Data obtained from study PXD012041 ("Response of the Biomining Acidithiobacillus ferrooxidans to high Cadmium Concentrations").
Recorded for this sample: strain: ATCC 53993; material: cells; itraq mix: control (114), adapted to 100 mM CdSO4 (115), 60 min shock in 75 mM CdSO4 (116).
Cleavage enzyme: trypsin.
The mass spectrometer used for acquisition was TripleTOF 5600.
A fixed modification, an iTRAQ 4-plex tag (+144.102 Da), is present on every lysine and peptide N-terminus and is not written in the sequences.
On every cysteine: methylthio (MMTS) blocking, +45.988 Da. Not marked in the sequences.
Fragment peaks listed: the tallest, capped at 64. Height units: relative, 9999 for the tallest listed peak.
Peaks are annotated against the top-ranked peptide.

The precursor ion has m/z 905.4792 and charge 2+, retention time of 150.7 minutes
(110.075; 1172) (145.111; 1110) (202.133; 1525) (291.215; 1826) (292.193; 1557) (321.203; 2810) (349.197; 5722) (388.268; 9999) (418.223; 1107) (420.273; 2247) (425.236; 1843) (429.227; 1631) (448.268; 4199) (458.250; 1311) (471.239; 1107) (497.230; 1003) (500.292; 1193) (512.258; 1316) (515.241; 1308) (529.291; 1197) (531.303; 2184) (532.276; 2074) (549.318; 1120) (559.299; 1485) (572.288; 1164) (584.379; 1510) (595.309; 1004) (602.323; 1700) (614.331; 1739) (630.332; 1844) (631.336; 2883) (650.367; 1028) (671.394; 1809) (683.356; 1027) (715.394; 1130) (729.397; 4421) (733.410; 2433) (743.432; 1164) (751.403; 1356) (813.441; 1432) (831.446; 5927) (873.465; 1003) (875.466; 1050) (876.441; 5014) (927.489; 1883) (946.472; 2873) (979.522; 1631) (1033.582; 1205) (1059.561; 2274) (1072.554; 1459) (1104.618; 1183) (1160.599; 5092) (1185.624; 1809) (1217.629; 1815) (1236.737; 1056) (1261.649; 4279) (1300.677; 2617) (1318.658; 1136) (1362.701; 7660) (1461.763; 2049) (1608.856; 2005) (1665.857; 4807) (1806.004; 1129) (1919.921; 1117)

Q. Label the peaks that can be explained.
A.
| m/z | ion |
|---|---|
| 418.223 | y3 +WGR |
| 631.336 | y5 +VN |
| 831.446 | y7 +TV |
| 946.472 | y8 +D |
| 1059.561 | y9 +I |
| 1160.599 | y10 +T |
| 1261.649 | y11 +T |
| 1362.701 | y12 +T |
| 1461.763 | y13 +V |
| 1608.856 | y14 +F |
| 202.133 | b1 +G |
| 349.197 | b2 +F |
| 448.268 | b3 +V |
| 549.318 | b4 +T |
| 650.367 | b5 +T |
| 751.403 | b6 +T |
| 979.522 | b8 +ID |
| 515.241 | y4-NH3 |
| 813.441 | y7-H2O |
| 572.288 | y10-NH3++ |
| 531.303 | b4-H2O |
| 733.410 | b6-H2O |
| 321.203 | a2 |
| 420.273 | a3 |
| 145.111 | whole tag |

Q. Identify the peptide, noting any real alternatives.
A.
1. GFVTTTIDTVVNWGR, 99%

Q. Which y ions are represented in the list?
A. y3, y5, y7, y8, y9, y10, y11, y12, y13 and y14.

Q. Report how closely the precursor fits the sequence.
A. By calculation the m/z is 905.4844, which means an error of -5.8 ppm.

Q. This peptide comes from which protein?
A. NADH-quinone oxidoreductase subunit B 2 (nuoB2, B5EN70), residues 10 to 24.

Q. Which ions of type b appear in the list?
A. b1, b2, b3, b4, b5, b6 and b8.